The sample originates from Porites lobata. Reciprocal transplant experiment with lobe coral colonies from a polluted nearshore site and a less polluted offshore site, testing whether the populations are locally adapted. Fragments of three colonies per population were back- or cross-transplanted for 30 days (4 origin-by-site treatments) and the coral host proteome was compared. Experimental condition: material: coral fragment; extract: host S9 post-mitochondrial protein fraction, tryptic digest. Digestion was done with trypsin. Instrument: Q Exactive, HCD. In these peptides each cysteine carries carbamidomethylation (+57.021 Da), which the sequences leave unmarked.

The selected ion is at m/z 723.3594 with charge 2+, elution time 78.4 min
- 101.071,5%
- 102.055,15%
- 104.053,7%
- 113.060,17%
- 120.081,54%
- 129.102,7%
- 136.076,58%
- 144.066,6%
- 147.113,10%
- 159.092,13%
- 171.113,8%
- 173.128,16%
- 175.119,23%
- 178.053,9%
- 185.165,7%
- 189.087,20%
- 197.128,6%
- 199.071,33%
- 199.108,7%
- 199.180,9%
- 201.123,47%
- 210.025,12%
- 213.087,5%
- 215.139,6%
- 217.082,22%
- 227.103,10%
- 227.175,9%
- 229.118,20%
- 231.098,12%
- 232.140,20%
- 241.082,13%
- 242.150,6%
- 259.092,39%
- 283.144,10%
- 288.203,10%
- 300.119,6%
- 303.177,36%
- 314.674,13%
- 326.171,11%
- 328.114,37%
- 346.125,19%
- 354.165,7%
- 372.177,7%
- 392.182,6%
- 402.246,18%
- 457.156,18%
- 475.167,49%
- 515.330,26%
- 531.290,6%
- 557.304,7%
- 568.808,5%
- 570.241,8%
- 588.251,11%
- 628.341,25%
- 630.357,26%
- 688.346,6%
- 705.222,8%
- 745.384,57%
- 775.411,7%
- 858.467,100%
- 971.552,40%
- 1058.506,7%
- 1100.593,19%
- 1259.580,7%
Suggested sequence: DTEEILDDLVAGR
Confidence: 0.99
Explained intensity: 66% | Bond coverage: 11 of 12 | Source protein: NADH dehydrogenase [ubiquinone] flavoprotein 2, mitochondrial (PLOB_00004467, A0ABN8N7E7) | Position in protein: 206-218 | Measured neutral mass: 1444.704 Da | Order taken from the database: D1-T2
Ion assignments: {"175.119": "y1 +R", "232.140": "y2 +G", "303.177": "y3 +A", "402.246": "y4 +V", "515.330": "y5 +L", "630.357": "y6 +D", "745.384": "y7 +D", "858.467": "y8 +L", "971.552": "y9 +I", "1100.593": "y10 +E", "217.082": "b2 +DT", "346.125": "b3 +E", "475.167": "b4 +E", "588.251": "b5 +I", "199.071": "b2-H2O", "328.114": "b3-H2O", "457.156": "b4-H2O", "570.241": "b5-H2O", "189.087": "a2", "171.113": "int VA", "199.180": "int IL-CO", "201.123": "int LD-CO", "213.087": "int TE-H2O", "227.175": "int IL", "229.118": "int LD", "231.098": "int TE", "241.082": "int EE-H2O", "259.092": "int EE", "354.165": "int EEI-H2O", "372.177": "int EEI", "102.055": "imm(E)"}